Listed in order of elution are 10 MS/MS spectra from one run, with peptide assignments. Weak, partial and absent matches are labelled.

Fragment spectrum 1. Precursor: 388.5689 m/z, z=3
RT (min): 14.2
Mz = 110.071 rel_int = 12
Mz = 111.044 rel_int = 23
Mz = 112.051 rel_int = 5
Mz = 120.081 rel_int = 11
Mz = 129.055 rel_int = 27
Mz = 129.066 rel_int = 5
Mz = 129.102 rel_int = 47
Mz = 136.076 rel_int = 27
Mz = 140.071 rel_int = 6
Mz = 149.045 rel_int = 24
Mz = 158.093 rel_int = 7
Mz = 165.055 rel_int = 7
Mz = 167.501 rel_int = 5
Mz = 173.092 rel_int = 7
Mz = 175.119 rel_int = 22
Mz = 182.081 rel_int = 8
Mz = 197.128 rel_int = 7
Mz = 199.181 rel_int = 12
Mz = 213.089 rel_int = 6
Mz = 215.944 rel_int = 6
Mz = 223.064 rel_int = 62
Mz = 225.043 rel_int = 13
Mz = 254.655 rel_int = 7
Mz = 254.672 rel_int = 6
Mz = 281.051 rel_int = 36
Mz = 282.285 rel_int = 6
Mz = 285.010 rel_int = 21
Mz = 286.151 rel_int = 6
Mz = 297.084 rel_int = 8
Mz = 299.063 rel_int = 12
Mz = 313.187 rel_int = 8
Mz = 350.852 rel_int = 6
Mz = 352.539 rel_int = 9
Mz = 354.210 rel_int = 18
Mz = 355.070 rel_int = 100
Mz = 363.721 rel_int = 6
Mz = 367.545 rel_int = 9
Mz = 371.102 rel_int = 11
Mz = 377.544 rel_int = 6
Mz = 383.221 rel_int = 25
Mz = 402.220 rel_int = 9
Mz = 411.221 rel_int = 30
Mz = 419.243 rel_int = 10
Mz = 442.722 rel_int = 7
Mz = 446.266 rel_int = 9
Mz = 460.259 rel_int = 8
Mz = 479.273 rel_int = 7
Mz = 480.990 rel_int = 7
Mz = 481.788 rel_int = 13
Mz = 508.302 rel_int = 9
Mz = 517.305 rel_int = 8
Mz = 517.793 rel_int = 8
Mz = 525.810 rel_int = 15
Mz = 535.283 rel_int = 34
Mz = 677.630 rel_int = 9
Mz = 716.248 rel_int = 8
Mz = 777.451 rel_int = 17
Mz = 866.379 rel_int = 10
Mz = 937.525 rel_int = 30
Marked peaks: -
Interpretation: no reliable match

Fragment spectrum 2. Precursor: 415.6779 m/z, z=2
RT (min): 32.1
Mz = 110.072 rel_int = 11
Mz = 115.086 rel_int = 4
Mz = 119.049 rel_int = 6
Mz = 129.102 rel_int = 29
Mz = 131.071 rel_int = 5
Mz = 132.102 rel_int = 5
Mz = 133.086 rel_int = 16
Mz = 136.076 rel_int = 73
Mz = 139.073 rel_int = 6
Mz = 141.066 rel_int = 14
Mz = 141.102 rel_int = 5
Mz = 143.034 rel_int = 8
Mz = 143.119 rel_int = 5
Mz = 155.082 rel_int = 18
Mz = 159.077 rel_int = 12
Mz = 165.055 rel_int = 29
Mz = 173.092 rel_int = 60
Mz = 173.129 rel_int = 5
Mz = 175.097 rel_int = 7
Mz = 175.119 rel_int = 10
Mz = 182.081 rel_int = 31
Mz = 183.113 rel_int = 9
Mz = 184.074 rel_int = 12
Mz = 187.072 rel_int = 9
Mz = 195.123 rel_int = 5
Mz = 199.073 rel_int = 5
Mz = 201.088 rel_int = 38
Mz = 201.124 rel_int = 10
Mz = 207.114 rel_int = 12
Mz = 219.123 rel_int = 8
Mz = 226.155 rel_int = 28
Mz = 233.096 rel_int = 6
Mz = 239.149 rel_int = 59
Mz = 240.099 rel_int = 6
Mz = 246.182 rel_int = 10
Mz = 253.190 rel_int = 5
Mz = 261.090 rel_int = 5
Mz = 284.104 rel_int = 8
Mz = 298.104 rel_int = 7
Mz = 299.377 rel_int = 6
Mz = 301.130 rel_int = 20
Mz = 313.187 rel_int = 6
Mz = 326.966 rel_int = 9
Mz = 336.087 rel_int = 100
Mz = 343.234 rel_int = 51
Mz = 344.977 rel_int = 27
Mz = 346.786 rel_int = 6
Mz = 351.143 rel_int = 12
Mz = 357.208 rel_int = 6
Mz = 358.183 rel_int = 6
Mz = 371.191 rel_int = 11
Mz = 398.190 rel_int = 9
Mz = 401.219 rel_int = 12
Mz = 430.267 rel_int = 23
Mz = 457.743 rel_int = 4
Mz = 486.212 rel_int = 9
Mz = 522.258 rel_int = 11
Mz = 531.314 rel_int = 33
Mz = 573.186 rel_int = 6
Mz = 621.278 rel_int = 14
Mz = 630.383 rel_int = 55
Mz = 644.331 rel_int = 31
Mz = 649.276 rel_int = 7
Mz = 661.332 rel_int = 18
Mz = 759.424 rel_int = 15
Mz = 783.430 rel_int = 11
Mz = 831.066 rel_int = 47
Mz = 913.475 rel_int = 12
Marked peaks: -
Interpretation: unidentified

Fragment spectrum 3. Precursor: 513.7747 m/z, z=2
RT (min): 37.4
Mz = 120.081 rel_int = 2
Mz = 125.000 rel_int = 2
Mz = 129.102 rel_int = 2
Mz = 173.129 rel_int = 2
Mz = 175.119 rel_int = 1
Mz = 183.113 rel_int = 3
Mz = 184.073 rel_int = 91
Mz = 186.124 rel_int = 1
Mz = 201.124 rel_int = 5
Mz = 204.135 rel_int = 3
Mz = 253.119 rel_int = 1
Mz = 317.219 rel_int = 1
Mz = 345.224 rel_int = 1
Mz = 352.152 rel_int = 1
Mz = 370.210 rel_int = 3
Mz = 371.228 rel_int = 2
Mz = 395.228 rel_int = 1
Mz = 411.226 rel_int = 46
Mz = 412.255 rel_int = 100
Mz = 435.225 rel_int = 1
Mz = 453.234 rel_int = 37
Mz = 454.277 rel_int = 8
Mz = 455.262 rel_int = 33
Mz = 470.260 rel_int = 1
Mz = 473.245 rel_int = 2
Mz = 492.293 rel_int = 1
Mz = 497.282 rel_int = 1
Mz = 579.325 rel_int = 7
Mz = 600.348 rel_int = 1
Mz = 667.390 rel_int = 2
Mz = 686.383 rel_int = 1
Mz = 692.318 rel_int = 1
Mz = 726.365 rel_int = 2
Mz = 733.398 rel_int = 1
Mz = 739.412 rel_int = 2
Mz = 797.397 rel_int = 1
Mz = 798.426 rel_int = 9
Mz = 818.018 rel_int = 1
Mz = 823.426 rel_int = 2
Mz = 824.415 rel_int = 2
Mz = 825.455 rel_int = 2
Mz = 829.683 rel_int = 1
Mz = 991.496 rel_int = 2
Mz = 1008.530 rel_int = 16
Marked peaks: -
Interpretation: not identified
Several fragments fit a peptide of similar m/z: ETAM[Oxidation]SFVAR (2+), giving y1 175.119, y3 345.224, y4 492.293, y5 579.325, y6 726.365, y7 797.397

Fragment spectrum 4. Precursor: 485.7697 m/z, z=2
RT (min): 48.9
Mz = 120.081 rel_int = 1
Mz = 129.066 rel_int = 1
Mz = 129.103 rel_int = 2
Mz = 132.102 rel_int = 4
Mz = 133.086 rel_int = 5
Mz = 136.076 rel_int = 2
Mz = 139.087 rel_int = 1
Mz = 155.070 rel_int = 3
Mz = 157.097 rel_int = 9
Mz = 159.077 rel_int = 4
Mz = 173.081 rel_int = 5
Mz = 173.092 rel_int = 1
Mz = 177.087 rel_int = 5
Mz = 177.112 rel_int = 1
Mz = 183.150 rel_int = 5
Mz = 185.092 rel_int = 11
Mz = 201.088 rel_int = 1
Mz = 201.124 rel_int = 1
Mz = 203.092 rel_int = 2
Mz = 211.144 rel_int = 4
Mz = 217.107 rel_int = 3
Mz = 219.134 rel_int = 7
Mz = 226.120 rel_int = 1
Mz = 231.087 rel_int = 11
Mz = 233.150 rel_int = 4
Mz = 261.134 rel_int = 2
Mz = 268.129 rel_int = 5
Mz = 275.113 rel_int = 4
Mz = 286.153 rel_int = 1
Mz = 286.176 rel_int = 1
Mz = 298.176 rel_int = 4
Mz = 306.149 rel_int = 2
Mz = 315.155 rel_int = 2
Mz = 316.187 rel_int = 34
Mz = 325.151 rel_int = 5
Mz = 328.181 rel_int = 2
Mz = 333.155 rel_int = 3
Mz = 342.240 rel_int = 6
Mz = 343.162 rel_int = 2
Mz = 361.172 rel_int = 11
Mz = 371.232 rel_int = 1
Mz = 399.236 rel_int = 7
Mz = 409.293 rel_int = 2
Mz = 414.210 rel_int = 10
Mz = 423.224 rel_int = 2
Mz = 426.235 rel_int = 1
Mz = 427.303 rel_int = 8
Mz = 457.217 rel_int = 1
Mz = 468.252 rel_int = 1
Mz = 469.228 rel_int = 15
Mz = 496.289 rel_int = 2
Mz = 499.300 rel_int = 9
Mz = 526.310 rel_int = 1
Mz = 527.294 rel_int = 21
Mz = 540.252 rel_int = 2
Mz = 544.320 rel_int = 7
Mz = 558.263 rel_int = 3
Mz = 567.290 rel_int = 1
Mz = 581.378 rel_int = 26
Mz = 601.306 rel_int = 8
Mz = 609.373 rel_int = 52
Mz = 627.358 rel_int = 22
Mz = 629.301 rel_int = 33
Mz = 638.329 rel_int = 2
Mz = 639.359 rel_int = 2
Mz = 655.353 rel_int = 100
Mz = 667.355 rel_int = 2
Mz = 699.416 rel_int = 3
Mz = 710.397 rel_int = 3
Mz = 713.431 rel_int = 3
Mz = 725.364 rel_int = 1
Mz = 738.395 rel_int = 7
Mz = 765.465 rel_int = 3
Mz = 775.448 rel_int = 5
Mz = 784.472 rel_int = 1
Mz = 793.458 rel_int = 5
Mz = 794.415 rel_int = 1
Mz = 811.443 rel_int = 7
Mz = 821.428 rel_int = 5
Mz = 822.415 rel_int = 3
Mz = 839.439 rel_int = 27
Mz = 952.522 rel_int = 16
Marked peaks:
- 132.102: y1
- 201.124: y2-H2O
- 219.134: y2
- 286.153: b2
- 298.176: y3-H2O
- 316.187: y3
- 328.181: b6++
- 414.210: b4
- 426.235: y4-H2O
- 499.300: a5
- 527.294: b5
- 627.358: a6
- 638.329: b6-NH3
- 655.353: b6
- 811.443: a8
- 821.428: b8-H2O
- 822.415: b8-NH3
- 839.439: b8
Interpretation: REAGIQPSL (very likely, 95%)
Elemental formula: C41H71N13O14
Cleavages seen: 6 of 8
Order not fixed by the main ion series: R1-E2, A3-G4

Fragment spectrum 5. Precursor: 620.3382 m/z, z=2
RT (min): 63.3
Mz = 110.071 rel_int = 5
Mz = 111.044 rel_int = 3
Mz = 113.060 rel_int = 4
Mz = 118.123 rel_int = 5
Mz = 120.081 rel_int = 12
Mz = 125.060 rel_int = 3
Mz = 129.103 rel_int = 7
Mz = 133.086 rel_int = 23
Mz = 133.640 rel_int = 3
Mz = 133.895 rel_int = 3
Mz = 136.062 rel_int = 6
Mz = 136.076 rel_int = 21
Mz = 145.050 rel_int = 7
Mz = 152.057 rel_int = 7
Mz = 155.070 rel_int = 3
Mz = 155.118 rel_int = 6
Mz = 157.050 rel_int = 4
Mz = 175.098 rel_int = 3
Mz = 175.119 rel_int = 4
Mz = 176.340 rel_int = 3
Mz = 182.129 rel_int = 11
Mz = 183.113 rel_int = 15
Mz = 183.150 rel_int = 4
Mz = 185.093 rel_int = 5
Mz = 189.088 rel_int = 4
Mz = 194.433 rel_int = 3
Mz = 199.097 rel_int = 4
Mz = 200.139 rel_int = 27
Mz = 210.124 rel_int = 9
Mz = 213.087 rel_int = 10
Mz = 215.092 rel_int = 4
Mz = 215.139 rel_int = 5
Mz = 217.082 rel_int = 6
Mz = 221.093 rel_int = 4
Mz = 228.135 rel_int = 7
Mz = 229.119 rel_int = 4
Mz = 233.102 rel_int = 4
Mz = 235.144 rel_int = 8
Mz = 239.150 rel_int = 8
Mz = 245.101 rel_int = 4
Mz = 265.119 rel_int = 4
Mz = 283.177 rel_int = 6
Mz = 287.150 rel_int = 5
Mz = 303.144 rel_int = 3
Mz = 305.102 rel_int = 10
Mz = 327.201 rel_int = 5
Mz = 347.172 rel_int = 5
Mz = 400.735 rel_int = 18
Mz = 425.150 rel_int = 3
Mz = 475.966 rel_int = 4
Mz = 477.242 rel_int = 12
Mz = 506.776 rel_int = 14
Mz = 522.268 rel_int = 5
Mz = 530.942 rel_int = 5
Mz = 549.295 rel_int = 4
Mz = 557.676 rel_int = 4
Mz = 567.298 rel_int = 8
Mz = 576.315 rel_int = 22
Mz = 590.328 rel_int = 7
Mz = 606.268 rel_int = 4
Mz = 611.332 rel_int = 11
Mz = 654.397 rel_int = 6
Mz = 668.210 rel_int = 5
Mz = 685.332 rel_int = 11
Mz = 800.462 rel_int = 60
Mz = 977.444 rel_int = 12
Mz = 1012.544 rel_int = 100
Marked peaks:
- 175.119: y1
- 185.093: internal PD-CO
- 200.139: a2
- 210.124: b2-H2O
- 213.087: internal PD
- 228.135: b2
- 287.150: y5-NH3++
- 400.735: y7++
- 477.242: y4
- 506.776: y9++
- 590.328: y5
- 611.332: precursor-H2O++
- 800.462: y7
- 1012.544: y9
Interpretation: QVPDPLLSSQR (very likely, 90%)
Elemental formula: C53H90N16O18
Cleavages seen: 5 of 10
Order not fixed by the main ion series: Q1-V2, P3-D4, P5-L6, S8-Q10

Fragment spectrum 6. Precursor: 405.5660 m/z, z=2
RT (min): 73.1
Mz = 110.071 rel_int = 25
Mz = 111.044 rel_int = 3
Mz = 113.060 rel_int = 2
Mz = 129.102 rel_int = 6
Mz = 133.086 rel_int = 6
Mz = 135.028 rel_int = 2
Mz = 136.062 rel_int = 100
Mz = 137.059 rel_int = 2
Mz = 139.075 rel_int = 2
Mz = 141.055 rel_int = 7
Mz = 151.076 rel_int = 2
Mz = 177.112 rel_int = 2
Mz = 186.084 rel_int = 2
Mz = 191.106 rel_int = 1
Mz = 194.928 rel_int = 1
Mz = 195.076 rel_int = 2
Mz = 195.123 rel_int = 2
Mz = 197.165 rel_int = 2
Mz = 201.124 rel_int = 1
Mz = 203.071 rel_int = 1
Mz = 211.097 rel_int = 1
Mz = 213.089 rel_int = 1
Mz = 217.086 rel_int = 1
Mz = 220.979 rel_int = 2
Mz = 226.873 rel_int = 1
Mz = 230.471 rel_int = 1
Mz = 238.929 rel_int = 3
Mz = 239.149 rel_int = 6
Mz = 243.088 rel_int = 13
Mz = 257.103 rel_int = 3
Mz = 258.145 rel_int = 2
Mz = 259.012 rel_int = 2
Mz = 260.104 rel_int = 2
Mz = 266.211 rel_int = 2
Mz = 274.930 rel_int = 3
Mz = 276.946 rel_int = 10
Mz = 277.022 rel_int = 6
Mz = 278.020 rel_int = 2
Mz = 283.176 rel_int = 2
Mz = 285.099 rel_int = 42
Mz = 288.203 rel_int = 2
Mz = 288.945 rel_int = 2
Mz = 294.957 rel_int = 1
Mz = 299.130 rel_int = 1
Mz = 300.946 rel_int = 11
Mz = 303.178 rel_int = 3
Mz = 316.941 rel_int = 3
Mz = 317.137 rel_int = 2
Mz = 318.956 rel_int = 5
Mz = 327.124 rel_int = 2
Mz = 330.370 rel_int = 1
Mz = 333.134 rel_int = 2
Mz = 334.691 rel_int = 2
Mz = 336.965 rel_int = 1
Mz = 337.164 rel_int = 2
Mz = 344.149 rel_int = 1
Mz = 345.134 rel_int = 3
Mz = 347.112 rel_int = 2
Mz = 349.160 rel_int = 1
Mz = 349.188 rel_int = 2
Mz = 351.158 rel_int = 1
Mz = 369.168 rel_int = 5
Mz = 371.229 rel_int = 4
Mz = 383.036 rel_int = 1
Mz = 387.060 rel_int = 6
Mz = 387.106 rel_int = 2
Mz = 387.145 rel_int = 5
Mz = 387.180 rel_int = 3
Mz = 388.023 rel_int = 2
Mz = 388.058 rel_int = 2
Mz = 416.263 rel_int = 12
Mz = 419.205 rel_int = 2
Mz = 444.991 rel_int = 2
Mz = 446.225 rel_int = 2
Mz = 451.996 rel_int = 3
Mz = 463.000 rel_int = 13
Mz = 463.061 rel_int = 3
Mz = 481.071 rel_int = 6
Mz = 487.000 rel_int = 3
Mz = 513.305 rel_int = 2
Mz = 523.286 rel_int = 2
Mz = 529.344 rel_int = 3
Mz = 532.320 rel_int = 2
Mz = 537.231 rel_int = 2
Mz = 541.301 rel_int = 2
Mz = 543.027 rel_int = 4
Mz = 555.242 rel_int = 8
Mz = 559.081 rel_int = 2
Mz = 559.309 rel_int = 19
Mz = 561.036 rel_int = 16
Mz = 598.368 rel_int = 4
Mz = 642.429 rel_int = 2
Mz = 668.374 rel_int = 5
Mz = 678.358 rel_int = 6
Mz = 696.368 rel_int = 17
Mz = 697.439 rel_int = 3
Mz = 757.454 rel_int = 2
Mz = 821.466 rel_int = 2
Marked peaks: -
Interpretation: unknown

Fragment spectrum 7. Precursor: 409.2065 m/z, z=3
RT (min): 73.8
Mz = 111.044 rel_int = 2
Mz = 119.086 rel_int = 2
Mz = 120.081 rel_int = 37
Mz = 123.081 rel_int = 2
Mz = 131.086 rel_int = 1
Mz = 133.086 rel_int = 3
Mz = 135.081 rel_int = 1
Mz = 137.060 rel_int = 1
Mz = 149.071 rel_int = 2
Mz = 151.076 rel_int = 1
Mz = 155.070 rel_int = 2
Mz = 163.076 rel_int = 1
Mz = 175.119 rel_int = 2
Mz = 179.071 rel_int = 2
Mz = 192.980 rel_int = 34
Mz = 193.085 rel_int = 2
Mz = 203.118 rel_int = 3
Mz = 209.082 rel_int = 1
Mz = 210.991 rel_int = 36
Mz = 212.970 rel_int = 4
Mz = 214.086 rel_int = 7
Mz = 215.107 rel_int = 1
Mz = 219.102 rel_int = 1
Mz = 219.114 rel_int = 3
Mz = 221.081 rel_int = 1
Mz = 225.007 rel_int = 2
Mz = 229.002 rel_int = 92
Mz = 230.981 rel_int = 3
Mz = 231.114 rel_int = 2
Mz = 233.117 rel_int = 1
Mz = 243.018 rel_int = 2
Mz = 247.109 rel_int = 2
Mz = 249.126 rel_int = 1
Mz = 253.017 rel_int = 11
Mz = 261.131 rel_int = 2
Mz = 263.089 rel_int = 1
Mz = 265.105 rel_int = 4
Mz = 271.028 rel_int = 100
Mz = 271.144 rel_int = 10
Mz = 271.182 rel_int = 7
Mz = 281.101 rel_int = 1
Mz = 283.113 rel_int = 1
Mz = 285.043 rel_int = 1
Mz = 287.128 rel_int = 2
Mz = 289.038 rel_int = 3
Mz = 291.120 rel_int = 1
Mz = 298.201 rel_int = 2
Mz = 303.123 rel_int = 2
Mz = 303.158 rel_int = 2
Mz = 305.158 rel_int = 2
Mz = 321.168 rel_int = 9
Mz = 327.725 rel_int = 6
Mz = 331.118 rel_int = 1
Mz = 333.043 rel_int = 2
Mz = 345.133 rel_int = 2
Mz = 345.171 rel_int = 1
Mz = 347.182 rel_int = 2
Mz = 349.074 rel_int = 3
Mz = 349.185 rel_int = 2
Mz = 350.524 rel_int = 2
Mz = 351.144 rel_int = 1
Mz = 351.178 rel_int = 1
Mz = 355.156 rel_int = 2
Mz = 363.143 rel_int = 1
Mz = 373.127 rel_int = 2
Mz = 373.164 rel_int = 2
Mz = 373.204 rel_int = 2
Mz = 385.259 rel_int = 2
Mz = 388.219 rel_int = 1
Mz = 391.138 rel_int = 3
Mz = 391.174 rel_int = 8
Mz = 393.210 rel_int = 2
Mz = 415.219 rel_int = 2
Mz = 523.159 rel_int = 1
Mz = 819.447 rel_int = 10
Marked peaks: -
Interpretation: not identified

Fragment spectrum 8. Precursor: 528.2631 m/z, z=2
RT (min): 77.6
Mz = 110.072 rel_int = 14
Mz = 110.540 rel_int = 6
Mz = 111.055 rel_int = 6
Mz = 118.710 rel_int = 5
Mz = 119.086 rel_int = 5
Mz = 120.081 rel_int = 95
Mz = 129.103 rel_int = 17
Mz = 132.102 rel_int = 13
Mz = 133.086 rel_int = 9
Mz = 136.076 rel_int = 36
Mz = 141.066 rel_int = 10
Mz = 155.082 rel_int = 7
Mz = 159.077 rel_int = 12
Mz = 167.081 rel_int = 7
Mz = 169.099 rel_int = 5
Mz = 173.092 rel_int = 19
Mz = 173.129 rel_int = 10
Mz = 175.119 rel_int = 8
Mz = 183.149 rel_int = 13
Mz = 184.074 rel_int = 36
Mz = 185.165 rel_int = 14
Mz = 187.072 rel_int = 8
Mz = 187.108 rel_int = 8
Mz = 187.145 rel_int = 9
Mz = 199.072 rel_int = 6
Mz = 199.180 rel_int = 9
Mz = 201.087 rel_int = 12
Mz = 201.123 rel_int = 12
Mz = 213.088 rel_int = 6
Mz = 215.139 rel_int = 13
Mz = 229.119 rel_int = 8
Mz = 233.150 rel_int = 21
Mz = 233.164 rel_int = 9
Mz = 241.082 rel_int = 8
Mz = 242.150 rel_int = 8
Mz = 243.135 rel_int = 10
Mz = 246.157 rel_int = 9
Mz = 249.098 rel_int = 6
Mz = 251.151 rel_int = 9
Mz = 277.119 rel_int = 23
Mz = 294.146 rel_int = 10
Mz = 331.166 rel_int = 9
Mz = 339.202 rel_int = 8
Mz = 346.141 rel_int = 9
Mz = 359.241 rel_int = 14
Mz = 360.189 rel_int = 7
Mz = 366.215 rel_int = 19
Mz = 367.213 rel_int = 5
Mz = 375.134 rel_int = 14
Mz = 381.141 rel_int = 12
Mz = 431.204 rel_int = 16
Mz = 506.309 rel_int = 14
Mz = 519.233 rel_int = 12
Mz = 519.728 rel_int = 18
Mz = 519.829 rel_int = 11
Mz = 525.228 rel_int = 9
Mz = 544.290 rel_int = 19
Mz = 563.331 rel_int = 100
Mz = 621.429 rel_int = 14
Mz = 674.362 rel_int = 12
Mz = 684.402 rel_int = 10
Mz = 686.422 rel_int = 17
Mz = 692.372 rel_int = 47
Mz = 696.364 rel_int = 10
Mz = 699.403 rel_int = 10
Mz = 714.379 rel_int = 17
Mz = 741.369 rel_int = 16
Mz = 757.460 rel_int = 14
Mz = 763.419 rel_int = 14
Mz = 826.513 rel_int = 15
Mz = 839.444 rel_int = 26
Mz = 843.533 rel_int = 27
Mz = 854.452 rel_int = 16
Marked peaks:
- 120.081: imm(F)
- 175.119: y1
- 199.072: b2-H2O
- 246.157: y2
- 346.141: b3-H2O
- 359.241: y3
- 506.309: y4
- 563.331: y5
- 674.362: y6-H2O
- 692.372: y6
- 839.444: y7
Interpretation: ESFEGFIAR (near certain, 99%)
Elemental formula: C48H70N12O15
Cleavages seen: 7 of 8
Order not fixed by the main ion series: E1-S2

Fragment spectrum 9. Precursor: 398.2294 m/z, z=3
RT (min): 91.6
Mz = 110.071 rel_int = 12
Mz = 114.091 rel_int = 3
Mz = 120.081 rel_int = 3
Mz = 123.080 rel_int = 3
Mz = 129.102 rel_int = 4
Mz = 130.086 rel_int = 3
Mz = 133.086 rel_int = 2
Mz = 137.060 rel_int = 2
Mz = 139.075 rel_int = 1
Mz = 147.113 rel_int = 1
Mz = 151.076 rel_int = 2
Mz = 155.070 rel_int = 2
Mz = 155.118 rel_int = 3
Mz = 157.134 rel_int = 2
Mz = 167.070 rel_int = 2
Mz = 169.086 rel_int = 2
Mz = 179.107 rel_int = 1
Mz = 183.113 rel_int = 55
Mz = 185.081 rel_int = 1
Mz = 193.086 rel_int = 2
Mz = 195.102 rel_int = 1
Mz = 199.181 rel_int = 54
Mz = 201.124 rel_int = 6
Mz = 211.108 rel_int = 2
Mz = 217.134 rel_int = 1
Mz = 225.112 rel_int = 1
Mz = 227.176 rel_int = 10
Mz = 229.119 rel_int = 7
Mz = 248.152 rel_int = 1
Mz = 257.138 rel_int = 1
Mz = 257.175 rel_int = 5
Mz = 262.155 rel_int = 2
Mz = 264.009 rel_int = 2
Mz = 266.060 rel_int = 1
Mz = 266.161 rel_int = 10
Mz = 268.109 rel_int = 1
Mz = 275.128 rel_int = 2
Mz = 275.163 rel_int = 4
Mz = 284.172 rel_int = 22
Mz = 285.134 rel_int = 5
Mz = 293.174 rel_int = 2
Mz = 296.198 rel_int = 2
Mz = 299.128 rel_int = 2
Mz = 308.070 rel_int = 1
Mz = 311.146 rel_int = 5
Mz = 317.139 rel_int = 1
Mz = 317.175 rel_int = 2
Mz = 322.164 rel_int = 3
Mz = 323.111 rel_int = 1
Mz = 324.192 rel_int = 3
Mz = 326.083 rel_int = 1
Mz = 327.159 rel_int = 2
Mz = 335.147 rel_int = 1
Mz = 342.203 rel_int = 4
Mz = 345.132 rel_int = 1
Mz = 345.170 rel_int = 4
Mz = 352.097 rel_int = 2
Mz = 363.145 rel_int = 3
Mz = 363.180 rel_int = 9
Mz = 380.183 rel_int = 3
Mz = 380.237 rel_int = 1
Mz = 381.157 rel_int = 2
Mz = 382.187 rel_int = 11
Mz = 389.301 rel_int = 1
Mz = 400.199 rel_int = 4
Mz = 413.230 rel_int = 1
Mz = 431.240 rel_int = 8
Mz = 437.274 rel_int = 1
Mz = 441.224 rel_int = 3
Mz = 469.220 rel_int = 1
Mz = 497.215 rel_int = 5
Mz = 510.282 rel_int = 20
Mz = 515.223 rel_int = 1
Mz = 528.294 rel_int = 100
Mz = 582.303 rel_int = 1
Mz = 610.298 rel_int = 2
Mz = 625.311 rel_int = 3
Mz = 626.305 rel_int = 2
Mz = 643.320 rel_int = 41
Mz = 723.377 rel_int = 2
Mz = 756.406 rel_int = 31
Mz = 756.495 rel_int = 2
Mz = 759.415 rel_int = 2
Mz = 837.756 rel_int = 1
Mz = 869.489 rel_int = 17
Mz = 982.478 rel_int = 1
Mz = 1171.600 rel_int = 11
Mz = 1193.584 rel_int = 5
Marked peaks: -
Interpretation: not identified

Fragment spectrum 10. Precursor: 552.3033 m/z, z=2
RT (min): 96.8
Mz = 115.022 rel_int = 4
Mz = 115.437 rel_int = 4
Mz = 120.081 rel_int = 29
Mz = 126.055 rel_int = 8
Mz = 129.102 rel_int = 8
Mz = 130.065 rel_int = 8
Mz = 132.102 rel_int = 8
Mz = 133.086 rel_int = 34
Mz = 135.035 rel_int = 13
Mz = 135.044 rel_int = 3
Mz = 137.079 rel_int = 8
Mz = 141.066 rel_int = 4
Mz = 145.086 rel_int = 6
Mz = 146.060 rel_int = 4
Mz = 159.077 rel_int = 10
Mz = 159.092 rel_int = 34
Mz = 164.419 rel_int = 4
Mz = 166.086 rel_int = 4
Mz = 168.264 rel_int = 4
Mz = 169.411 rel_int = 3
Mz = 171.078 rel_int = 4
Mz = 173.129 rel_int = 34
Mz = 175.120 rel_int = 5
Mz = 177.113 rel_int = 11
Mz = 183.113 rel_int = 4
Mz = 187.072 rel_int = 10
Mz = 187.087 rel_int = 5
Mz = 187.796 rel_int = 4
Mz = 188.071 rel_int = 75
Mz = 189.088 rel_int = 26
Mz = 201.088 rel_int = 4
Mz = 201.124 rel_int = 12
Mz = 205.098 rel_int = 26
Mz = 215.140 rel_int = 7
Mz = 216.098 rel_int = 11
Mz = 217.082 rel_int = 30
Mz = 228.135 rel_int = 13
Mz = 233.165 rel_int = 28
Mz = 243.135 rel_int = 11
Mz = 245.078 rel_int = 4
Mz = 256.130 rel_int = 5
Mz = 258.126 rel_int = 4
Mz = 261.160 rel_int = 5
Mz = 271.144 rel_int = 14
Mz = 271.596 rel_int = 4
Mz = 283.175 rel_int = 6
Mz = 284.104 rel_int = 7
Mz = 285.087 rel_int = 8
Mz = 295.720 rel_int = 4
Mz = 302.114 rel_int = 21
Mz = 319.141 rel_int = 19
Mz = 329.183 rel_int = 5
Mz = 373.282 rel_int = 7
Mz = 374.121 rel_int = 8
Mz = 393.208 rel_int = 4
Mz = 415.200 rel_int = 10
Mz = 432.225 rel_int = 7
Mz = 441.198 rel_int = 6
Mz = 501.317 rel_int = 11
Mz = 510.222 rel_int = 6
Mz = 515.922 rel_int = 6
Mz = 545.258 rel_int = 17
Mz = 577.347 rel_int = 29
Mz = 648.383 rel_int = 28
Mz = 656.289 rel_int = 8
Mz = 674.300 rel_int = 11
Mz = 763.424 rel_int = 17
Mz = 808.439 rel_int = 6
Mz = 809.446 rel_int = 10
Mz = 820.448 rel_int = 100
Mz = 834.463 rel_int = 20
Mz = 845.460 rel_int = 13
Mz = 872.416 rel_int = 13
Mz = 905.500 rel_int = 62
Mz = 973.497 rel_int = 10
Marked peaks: -
Interpretation: no peptide assigned

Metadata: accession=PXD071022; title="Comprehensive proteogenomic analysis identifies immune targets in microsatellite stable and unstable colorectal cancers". Source species: Homo sapiens. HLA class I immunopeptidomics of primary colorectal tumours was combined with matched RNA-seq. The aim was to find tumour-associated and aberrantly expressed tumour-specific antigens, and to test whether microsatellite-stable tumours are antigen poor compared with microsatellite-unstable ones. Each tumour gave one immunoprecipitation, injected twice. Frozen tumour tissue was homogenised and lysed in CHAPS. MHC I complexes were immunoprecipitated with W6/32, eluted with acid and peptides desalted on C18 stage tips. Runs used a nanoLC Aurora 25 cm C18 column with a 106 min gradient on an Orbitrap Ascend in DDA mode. Conditions of this sample: material: primary tumor tissue (colon); clinical group: colorectal adenocarcinoma; extract: HLA class I peptides (W6/32 immunoprecipitation). The peptides went into the measurement without being digested by a protease. Data were collected on Orbitrap Ascend.